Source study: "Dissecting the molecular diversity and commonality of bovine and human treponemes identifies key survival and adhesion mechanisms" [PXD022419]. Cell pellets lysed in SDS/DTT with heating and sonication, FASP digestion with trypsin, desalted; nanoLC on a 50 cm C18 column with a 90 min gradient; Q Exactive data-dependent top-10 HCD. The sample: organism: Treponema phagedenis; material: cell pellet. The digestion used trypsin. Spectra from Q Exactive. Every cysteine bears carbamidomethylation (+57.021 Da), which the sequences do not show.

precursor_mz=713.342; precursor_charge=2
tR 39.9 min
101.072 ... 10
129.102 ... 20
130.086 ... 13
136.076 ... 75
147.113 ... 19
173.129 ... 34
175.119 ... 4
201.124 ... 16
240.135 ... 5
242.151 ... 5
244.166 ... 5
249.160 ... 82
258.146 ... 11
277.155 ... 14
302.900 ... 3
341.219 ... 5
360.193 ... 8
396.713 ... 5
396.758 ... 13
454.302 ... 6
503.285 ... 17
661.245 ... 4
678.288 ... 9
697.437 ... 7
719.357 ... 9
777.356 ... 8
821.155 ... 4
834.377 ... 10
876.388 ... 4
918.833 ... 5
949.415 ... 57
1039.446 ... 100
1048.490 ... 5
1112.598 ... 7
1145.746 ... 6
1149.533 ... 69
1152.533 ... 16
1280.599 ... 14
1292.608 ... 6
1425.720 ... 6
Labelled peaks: y1 at 147.113, y4 at 503.285, y6 at 719.357, y7 at 834.377, y8 at 949.415, y9 at 1048.490, y10 at 1149.533, b2 at 277.155, y1-H2O at 129.102, y1-NH3 at 130.086, y2-H2O at 258.146, b3-H2O at 360.193, a2 at 249.160, int. TV-CO at 173.129, int. TV at 201.124, immonium Y at 136.076
Call: YITVDDSENLEK
Confidence: confident
Competing matches: nothing close
Modifications: none | Share of listed intensity explained: 64% | Observed mass: 1424.669 Da | Order not shown by the fragments: Y1-I2, S7-E8, N9-E11